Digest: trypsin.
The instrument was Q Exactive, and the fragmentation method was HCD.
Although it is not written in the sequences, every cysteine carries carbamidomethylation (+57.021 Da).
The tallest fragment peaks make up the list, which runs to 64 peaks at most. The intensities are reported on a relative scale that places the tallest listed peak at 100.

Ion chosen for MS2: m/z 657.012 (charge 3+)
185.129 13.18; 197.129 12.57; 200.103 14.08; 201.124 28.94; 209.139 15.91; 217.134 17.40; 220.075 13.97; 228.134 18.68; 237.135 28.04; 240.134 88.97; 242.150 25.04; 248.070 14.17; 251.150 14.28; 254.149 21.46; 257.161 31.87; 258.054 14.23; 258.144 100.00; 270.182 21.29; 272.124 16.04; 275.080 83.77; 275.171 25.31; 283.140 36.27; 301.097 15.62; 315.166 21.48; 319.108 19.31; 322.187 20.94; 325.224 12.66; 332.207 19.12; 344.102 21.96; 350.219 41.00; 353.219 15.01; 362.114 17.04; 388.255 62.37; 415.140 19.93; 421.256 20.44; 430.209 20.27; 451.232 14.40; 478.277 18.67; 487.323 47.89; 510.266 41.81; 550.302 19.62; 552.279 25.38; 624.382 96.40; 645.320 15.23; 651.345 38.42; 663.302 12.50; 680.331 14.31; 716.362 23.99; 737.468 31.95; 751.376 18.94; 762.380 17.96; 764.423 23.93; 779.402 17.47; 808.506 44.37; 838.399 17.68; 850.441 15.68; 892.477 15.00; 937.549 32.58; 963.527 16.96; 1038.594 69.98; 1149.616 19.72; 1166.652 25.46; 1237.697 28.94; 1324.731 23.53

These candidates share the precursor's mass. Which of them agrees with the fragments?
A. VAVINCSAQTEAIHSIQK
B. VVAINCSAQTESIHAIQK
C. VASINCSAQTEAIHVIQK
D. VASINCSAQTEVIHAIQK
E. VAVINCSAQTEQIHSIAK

C, that is, VASINCSAQTEAIHVIQK. b and y ions matched in the spectrum: 4 for A, 4 for B, 12 for C, 9 for D and 2 for E.

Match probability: 0.99
Fragment assignments:
185.129: internal-AI
200.103: internal-AQ
201.124: internal-SI
209.139: internal-HV-CO
220.075: internal-CS-CO
228.134: internal-IN
237.135: internal-HV
240.134: b(3)-H2O
242.150: internal-IQ
248.070: internal-CS
251.150: internal-IH
257.161: y(2)-H2O
258.144: b(3)
275.080: internal-NC
275.171: y(2)
301.097: internal-CSA-H2O
315.166: internal-SIN
319.108: internal-CSA
322.187: internal-AIH
344.102: internal-NCS-H2O
350.219: internal-IHV
353.219: b(4)-H2O
362.114: internal-NCS
388.255: y(3)
421.256: internal-AIHV
451.232: internal-EAIH
478.277: internal-HVIQ
487.323: y(4)
624.382: y(5)
737.468: y(6)
808.506: y(7)
937.549: y(8)
1038.594: y(9)
1149.616: y(10)-NH3
1166.652: y(10)
1237.697: y(11)
1324.731: y(12)